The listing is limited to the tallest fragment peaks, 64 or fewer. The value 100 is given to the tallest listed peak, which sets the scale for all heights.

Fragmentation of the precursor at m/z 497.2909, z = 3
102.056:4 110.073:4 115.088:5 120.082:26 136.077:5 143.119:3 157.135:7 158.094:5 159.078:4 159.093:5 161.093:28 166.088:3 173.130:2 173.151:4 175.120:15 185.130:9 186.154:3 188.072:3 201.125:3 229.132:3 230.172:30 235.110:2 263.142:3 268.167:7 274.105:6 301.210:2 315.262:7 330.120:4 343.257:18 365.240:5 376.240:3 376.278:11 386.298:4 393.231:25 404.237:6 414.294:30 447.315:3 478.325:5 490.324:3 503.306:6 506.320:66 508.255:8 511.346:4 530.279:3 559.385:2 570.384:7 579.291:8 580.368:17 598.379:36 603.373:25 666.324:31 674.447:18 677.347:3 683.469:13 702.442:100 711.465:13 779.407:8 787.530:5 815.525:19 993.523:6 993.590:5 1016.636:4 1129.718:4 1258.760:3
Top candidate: (+229.16)-LAPSILSADFAR
Certainty: weak, 50%
Other possibilities: (+229.16)-IAPSILSADFAR, weak, 50%
Mass alone cannot separate the I and L versions.
Peak annotations for the first candidate: b4 = 598.379 | y6 = 666.324 | intact tag = 230.172 | b2 = 414.294 | imm. F = 120.082 | y3 = 393.231 | b1 = 343.257 | b4-H2O = 580.368 | y1 = 175.120 | b5 = 711.465 | a5 = 683.469 | y4 = 508.255 | y5 = 579.291 | y7 = 779.407 | a1 = 315.262 | a4 = 570.384 | int(SAD) = 274.105 | y1-NH3 = 158.094 | b3 = 511.346 | a2 = 386.298 | y2-NH3 = 229.132 | y10-NH3²⁺ = 530.279

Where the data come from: Sample origin: Cupriavidus necator H16. Recorded for this sample: strain: H16; material: cells. The digest was prepared with trypsin. Instrument for these spectra: Q Exactive. Fragments with a clear isotope pattern were recalculated as singly charged ions.